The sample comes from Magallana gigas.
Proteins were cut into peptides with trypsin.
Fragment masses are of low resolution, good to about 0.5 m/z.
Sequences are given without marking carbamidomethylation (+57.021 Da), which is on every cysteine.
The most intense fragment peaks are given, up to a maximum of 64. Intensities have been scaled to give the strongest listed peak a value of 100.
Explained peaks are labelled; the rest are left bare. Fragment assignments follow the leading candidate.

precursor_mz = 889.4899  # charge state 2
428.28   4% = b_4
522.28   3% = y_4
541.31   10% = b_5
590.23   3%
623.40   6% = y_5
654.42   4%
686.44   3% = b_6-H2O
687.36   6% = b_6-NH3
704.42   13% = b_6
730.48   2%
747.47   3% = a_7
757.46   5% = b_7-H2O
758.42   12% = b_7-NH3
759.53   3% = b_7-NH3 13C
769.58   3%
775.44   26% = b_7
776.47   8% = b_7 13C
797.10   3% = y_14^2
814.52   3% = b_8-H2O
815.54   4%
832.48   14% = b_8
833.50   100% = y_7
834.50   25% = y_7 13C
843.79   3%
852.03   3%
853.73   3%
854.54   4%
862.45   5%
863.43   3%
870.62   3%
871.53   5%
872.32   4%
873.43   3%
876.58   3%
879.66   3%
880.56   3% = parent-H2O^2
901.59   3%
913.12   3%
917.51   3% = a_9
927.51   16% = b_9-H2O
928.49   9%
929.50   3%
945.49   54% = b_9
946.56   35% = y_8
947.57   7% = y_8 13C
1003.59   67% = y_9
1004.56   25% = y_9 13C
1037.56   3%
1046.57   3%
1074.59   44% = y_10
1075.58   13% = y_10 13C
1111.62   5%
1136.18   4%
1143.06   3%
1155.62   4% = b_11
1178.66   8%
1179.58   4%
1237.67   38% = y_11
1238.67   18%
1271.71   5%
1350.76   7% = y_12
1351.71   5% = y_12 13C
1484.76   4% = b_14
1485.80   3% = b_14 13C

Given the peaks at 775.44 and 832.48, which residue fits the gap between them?
Spacing 57.04 -> glycine (G), residue mass 57.02.

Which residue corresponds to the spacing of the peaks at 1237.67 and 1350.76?
The two peaks differ by 113.09; this matches leucine or isoleucine (L/I), residue mass 113.08.

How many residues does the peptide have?
16 residues in total.

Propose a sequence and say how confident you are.
GQELLYAGIPITDIFK
Probability: 99%
Lower-ranked matches: none